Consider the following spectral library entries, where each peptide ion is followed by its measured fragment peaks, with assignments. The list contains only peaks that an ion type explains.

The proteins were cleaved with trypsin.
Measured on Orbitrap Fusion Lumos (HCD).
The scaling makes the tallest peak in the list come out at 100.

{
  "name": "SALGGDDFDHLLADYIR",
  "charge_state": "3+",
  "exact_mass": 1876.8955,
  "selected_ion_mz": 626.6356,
  "mz_array": [159.08, 175.12, 223.15, 230.08, 251.15, 253.09, 254.15, 271.18, 272.16, 288.08, 288.20, 345.10, 366.18, 400.16, 451.26, 500.78, 515.19, 558.29, 566.29, 631.83, 637.33, 689.34, 746.85, 747.35, 750.41, 766.36, 775.36, 794.87, 803.87, 851.41, 860.41, 863.49, 1000.55, 1115.57, 1262.64],
  "intensity_array": [13, 10, 2, 2, 3, 3, 2, 2, 5, 3, 4, 6, 2, 2, 30, 19, 2, 2, 11, 9, 32, 11, 4, 5, 56, 3, 21, 10, 100, 4, 25, 37, 23, 17, 3],
  "label": ["b2", "y1", "internal HL-28", "internal GGD", "internal HL", "internal DH", "b3-18", "y2-17", "b3", "internal GDD", "y2", "internal GGDD", "internal DHL", "internal FDH", "y3", "y8(2+)", "internal DFDH", "y9(2+)", "y4", "y10(2+)", "y5", "y11(2+)", "y12(2+)", "y12(2+) 13C", "y6", "y13-18(2+)", "y13(2+)", "y14-18(2+)", "y14(2+)", "y15-18(2+)", "y15(2+)", "y7", "y8", "y9", "y10"]
}
Estimated confidence: high

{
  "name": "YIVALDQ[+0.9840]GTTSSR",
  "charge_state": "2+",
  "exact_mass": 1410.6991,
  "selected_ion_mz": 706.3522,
  "mz_array": [136.07, 143.12, 157.13, 171.11, 175.12, 185.13, 185.16, 201.12, 213.16, 229.12, 245.07, 249.16, 262.15, 277.15, 284.20, 300.15, 349.18, 376.22, 399.22, 419.26, 429.20, 447.26, 450.23, 483.23, 551.28, 568.28, 608.30, 719.33, 737.34, 834.35, 835.34, 852.36, 947.44, 965.45, 1018.47, 1036.48, 1117.54, 1135.55, 1248.63],
  "intensity_array": [24, 3, 2, 7, 3, 1, 2, 1, 3, 2, 1, 98, 2, 67, 9, 1, 3, 23, 3, 5, 1, 12, 5, 2, 5, 1, 30, 5, 43, 4, 2, 79, 3, 62, 4, 100, 4, 100, 3],
  "label": ["immonium Y", "internal VA-28", "internal AL-28", "internal VA", "y1", "internal AL", "internal IV-28", "internal LD-28", "internal IV", "internal LD", "internal DQ[+0.9840]", "a2", "y2", "b2", "internal IVA", "internal ALD", "y3", "b3", "internal VALD", "a4", "internal ALDQ[+0.9840]", "b4", "y4", "y9(2+)", "y5", "y11(2+)", "y6", "y7-18", "y7", "y8-18", "y8-17", "y8", "y9-18", "y9", "y10-18", "y10", "y11-18", "y11", "y12"]
}
Estimated confidence: high

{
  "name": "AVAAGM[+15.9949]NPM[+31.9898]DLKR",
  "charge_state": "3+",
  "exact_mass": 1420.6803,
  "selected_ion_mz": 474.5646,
  "mz_array": [143.08, 143.12, 171.11, 175.12, 200.10, 205.06, 242.15, 262.08, 276.10, 303.21, 319.11, 347.14, 396.21, 416.30, 453.23, 494.74, 518.23, 523.26, 526.74, 531.32, 555.25, 558.77, 590.77, 594.29, 617.29, 626.29, 694.35, 791.40, 888.42, 905.45, 1045.51, 1109.50],
  "intensity_array": [5, 66, 28, 20, 14, 7, 7, 4, 6, 7, 6, 6, 16, 11, 9, 6, 14, 13, 8, 8, 23, 7, 11, 10, 4, 14, 7, 100, 14, 41, 9, 6],
  "label": ["internal AA", "a2", "b2", "y1", "internal AAG", "internal GM[+15.9949]", "b3", "internal M[+15.9949]N", "internal AGM[+15.9949]", "y2", "internal GM[+15.9949]N", "internal AAGM[+15.9949]", "y6(2+)", "y3", "y7(2+)", "y8-64(2+)", "y8-17(2+)", "y9-64(2+)", "y8(2+)", "y4", "y9(2+)", "y10-64(2+)", "y10(2+)", "y11-64(2+)", "internal PM[+31.9898]DLK", "y11(2+)", "y5", "y6", "y7-17", "y7", "y9-64", "y9"]
}
Estimated confidence: fairly high